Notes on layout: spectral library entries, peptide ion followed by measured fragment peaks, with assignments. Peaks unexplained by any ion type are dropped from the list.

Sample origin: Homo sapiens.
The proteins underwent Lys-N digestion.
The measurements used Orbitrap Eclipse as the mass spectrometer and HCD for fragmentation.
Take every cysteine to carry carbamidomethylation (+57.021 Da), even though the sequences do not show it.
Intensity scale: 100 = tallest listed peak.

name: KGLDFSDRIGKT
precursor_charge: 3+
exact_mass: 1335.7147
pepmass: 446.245
msms:
  120.066: 74  # y1
  120.081: 100  # immonium F
  169.097: 16  # b2-NH3
  186.124: 20  # b2
  286.140: 27  # GLD internal
  414.231: 21  # b4
  440.569: 36  # precursor-NH3(3+)
  460.237: 19  # b8(2+)
  519.764: 16  # y9(2+)
  545.286: 24  # b10(2+)
  595.813: 14  # y11-H2O(2+)
  604.817: 23  # y11(2+)
  609.334: 27  # b11(2+)
  609.834: 30  # b11(2+) isotope
  776.430: 42  # y7
  919.464: 27  # b8
  923.494: 27  # y8
  1038.519: 53  # y9
  1089.557: 34  # b10
Conf.: 99%

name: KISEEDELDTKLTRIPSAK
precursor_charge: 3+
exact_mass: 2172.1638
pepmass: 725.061
msms:
  129.102: 100  # y1-H2O
  402.233: 14  # y4
  557.847: 24  # y10(2+)
  719.053: 11  # precursor-H2O(3+)
  719.382: 25  # precursor-NH3(3+)
  736.419: 9  # y13(2+)
  772.466: 16  # y7
  793.934: 7  # y14(2+)
  858.450: 10  # y15(2+)
  885.549: 20  # y8
  966.497: 56  # y17(2+)
  1059.485: 13  # b9
  1114.682: 9  # y10
Conf.: 99%

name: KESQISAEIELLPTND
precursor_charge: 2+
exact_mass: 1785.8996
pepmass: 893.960
msms:
  171.113: 7  # PT-CO internal
  199.107: 17  # PT internal
  216.098: 7  # SQ internal
  230.149: 4  # a2
  231.061: 5  # y2-NH3
  243.135: 6  # EI internal
  248.087: 28  # y2
  295.140: 8  # PTN-H2O internal
  313.151: 8  # PTN internal
  349.136: 11  # y3
  428.178: 7  # y4-H2O
  429.160: 21  # y4-NH3
  446.187: 100  # y4
  559.270: 11  # y5
  586.321: 6  # b5
  744.377: 5  # b7
  873.435: 11  # b8
  986.519: 11  # b9
  1115.549: 20  # b10
  1228.652: 25  # b11
  1324.699: 7  # b12-NH3
  1341.722: 36  # b12
Conf.: 99%

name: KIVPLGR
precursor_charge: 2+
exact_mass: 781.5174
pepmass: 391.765
msms:
  158.092: 3  # y1-NH3
  175.119: 7  # y1
  211.144: 4  # b4-NH3(2+)
  214.191: 8  # a2
  221.643: 4  # y4(2+)
  224.177: 4  # b2-H2O
  225.160: 10  # b2-NH3
  242.186: 6  # b2
  313.259: 6  # a3
  323.244: 6  # b3-H2O
  341.254: 7  # b3
  383.251: 3  # precursor-NH3(2+)
  424.265: 4  # y4-H2O
  425.251: 9  # y4-NH3
  442.276: 93  # y4
  524.315: 5  # y5-NH3
  541.345: 100  # y5
  654.430: 58  # y6
Conf.: 95%

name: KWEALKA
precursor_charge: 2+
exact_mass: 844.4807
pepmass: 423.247
msms:
  159.092: 32  # immonium W
  201.124: 100  # y2-NH3
  218.149: 83  # y2
  298.154: 34  # b2-NH3
  331.232: 22  # y3
  387.163: 76  # WEA internal
  414.734: 40  # precursor-NH3(2+)
  498.235: 26  # b4-NH3
  515.264: 32  # b4
  531.314: 45  # y5
  600.348: 45  # a5
  628.344: 70  # b5
  717.395: 70  # y6
Conf.: 98%